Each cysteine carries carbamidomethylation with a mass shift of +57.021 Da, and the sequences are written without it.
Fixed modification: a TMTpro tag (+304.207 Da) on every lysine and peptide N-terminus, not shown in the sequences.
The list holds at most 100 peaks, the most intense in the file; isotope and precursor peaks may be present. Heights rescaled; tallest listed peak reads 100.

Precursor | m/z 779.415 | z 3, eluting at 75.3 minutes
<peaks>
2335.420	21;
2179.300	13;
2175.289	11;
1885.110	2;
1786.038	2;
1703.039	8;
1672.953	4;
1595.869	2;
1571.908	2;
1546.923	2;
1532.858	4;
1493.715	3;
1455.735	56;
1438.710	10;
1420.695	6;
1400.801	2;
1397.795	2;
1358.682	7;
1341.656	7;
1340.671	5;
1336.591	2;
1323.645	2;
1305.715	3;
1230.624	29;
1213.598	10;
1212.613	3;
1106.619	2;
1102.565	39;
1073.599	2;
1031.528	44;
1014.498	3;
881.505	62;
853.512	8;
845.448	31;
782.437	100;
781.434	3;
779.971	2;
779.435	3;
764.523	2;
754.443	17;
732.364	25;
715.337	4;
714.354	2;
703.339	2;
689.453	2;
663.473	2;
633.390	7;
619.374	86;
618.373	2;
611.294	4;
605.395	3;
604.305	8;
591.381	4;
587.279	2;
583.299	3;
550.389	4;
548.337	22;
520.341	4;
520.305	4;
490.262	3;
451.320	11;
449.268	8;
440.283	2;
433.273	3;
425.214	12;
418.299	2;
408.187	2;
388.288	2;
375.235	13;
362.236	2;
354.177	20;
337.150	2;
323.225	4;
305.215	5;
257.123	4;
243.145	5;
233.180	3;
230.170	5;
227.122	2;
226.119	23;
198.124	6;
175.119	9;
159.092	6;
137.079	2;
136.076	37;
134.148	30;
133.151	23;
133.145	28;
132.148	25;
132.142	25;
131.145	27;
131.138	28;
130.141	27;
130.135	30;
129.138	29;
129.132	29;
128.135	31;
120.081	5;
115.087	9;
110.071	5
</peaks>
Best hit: GSVAYVPQQAWIQNDSLR (secure, 99%)
Modified residues: only the fixed ones | Formula: C98[13C]7H163N27[15N]2O31 | Intensity explained: 85% | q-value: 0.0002 | Stretches of unproven order: S16-L17
Peak identities:
128.14	reporter ion
129.13	reporter ion
129.14	reporter ion
130.14	reporter ion
130.14	reporter ion
131.14	reporter ion
131.15	reporter ion
132.14	reporter ion
132.15	reporter ion
133.15	reporter ion
133.15	reporter ion
134.15	reporter ion
136.08	Y immonium
137.08	Y immonium M+1
159.09	W immonium
175.12	y1
198.12	int(PQ-CO)
226.12	int(PQ)
227.12	int(PQ) M+1
257.12	int(QQ)
305.22	whole tag
354.18	int(PQQ)
362.24	b1
375.24	y3
425.21	int(PQQA)
449.27	b2
490.26	y4
520.34	a3
548.34	b3
587.28	y5-NH3
591.38	a4
604.31	y5
611.29	int(PQQAW)
619.37	b4
714.35	y6-H2O
715.34	y6-NH3
732.36	y6
754.44	a5
782.44	b5
845.45	y7
853.51	a6
881.51	b6
1014.50	y8-NH3
1031.53	y8
1102.57	y9
1106.62	b8
1212.61	y10-H2O
1213.60	y10-NH3
1230.62	y10
1305.72	b10
1340.67	y11-H2O
1341.66	y11-NH3
1358.68	y11
1438.71	y12-NH3
1455.74	y12

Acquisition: Sample from Rattus norvegicus. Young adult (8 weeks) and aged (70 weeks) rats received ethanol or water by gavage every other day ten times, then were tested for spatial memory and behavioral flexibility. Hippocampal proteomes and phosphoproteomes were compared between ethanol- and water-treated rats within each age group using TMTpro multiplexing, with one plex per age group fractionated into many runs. Experimental condition: material: hippocampus; time: aged (70 weeks old at start); tmt mix: ethanol gavage and water gavage rats; fraction: 4. Proteolytic enzyme: trypsin. The experiment used Q Exactive HF as its mass spectrometer.